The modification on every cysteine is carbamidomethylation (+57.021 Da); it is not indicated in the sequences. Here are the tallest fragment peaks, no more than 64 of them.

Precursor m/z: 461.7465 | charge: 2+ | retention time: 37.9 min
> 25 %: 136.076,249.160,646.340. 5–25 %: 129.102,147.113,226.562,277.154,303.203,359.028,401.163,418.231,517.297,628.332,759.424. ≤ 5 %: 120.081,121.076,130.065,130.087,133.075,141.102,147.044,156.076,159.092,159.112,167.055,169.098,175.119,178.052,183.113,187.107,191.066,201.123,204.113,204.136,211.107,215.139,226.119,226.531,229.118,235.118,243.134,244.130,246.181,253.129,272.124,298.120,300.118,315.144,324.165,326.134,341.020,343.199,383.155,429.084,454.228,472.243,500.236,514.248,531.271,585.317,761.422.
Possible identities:
#1 YIEVDGVK [0.99]
Modified residues: none
Molecular formula: C42H67N9O14
Calculated mass: 921.4807 Da
Precursor mass error: -2.5 ppm
Explained intensity: 77%
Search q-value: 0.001
Protein: Band 7 domain-containing protein (CBS1_01350, A0ABX5QQV8)
Species: Fervidobacterium changbaicum
Order taken from the database: none
What each peak is:
| m/z | ion |
|---|---|
| 147.113 | y1 |
| 246.181 | y2 |
| 303.203 | y3 |
| 418.231 | y4 |
| 517.297 | y5 |
| 646.340 | y6 |
| 759.424 | y7 |
| 277.154 | b2 |
| 129.102 | y1-18 |
| 130.087 | y1-17 |
| 628.332 | y6-18 |
| 249.160 | a2 |
| 201.123 | internal EV-28 |
| 211.107 | internal EV-18 |
| 215.139 | internal IE-28 |
| 229.118 | internal EV |
| 243.134 | internal IE |
| 272.124 | internal VDG |
| 401.163 | internal EVDG |
| 136.076 | Imm-Y |

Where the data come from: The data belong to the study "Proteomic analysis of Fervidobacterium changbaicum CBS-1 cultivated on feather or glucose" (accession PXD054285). This sample is of Fervidobacterium changbaicum origin. Bead-beating protein extraction, short SDS-PAGE migration, single band excision, cysteine alkylation, trypsin digestion; Exploris 480 data-dependent acquisition, label-free spectral counting. Sample details: strain: CBS-1; genome: CP026721. The peptides result from digestion with trypsin. Spectra from Orbitrap Exploris 480.